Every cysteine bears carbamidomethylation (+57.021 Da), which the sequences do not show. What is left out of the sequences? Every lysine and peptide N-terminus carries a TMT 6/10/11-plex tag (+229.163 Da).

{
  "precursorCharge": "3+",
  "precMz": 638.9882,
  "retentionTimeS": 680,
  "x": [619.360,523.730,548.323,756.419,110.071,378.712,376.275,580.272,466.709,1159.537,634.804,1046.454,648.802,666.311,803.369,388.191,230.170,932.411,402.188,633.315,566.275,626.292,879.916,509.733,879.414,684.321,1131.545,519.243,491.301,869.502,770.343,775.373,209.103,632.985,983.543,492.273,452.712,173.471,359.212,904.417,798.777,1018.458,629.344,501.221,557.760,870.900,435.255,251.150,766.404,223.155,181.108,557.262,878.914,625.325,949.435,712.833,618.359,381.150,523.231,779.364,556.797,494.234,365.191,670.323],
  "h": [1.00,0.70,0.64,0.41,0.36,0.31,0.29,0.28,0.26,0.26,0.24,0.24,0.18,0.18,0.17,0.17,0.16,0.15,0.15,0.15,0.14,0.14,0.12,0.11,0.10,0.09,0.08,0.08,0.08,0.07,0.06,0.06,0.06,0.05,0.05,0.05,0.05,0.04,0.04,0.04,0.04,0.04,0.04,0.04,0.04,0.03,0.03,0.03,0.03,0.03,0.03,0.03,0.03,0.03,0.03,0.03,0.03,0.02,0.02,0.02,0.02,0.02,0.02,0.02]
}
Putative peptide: ECFHENLHAGDK 99%
Molecular formula: C77[13C]8H129N21[15N]2O25S
Backbone bonds with an ion: 11 of 11
Protein: GOLD domain-containing protein (CTHT_0058050, G0SCQ4)
Residues: 30-41
Measured neutral mass: 1913.943 Da
Order not fixed by the main ion series: none
What each peak is: 110.07 = imm(H); 181.11 = internal HA-CO; 209.10 = internal HA; 223.16 = internal LH-CO; 230.17 = whole tag; 251.15 = internal LH; 359.21 = b1; 365.19 = internal NLH; 376.28 = y1; 378.71 = y5++; 381.15 = internal HEN; 402.19 = b4++; 435.26 = y6++; 466.71 = b5++; 491.30 = y2; 492.27 = y7++; 494.23 = internal HENL; 519.24 = b2; 523.73 = b6++; 548.32 = y3; 556.80 = y8++; 580.27 = b7++; 619.36 = y4; 625.33 = y9++; 632.99 = prec-H2O+++; 633.32 = prec-NH3+++; 648.80 = b8++; 666.31 = b3; 684.32 = b9++; 712.83 = b10++; 756.42 = y5; 770.34 = b11++; 775.37 = a4; 803.37 = b4; 869.50 = y6; 904.42 = a5; 932.41 = b5; 983.54 = y7; 1018.46 = a6; 1046.45 = b6; 1131.55 = a7; 1159.54 = b7

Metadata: Biological source: Thermochaetoides thermophila. Conditions of this sample: strain: CGMCC 3.17990; material: mycelium; medium: CCM medium; time: 3 days growth; temperature: 30, 50 and 55 °C mixed in one TMT set; fraction: 8. Digestion: trypsin. Peptides were fragmented with HCD and the spectra were recorded on Q Exactive Plus.